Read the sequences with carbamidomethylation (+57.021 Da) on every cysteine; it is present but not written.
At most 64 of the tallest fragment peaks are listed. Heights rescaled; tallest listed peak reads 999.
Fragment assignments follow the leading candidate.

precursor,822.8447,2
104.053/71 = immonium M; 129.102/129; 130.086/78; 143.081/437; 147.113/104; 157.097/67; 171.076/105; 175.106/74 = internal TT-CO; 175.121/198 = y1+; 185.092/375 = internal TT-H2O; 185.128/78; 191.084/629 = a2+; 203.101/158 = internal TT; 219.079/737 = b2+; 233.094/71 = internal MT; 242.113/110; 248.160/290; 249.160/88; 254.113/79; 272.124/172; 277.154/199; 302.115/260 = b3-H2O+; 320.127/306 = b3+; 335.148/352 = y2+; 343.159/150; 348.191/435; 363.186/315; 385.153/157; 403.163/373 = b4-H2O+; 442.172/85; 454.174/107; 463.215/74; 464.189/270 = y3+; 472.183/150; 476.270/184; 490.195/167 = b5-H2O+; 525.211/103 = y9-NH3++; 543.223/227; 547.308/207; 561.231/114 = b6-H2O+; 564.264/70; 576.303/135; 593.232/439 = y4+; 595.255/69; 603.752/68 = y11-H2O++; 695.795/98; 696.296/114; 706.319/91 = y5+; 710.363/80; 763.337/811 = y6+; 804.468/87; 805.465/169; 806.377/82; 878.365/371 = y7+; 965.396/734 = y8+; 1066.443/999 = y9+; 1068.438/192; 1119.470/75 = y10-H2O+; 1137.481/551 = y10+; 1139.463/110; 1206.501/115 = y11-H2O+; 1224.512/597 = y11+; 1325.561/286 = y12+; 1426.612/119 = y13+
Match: SMTTSATSDGIEECR - 99%
Calculated mass: 1643.6767 Da
Precursor error: -1.1 ppm
Intensity explained: 65%
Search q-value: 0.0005
Neutral mass: 1643.675 Da
Residues whose order the peaks leave open: S1-M2

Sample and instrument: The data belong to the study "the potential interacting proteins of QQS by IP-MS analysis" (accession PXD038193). Sample from Arabidopsis thaliana. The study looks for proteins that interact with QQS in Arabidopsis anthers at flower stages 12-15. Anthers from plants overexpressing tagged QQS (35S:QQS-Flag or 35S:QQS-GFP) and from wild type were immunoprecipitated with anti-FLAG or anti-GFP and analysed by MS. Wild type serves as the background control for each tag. The digesting enzyme was trypsin. MS/MS on LTQ, fragmentation by HCD.